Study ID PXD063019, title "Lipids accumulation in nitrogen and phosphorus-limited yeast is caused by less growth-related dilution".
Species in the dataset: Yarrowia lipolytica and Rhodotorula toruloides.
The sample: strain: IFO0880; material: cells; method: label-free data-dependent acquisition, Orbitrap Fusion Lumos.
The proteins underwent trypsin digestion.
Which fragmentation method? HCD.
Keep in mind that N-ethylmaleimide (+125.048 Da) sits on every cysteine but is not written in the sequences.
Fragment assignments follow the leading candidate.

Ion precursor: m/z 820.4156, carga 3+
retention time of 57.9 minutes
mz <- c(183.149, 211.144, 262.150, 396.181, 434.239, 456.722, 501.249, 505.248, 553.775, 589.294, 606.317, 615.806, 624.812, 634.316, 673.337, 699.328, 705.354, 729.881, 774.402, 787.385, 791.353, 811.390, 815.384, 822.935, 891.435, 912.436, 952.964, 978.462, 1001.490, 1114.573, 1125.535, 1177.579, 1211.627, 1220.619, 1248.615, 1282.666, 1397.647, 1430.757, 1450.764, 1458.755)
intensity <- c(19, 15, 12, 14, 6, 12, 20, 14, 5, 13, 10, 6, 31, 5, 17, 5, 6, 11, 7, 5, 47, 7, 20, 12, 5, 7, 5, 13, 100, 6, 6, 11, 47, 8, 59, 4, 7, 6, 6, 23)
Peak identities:
262.150 → y2 +SR
791.353 → y7
396.181 → y7 2+
1001.490 → y9 +PL
501.249 → y9 2+
1114.573 → y10 +L
1211.627 → y11 +P
606.317 → y11 2+
1282.666 → y12 +A
1450.764 → y14 +PA
774.402 → y15 2+ +P
822.935 → y16 2+ +P
815.384 → b8
912.436 → b9 +P
456.722 → b9 2+
505.248 → b10 2+ +P
553.775 → b11 2+ +P
1177.579 → b12 +A
589.294 → b12 2+
1248.615 → b13 +A
624.812 → b13 2+
673.337 → b14 2+ +P
1458.755 → b15 +L
729.881 → b15 2+
615.806 → b13-H2O 2+
787.385 → a8
1220.619 → a13
1430.757 → a15
183.149 → internal PL-CO
211.144 → internal PL
434.239 → internal PPPAA
ID: TMSRPGNAPPPAAPLPLPTTDDSR, probability 90%
Calculated monoisotopic mass: 2458.2275 Da
Explained intensity: 91%
Observed mass: 2458.225 Da
Order not fixed by the main ion series: T1-A8, P16-L17, P18-D22, S23-R24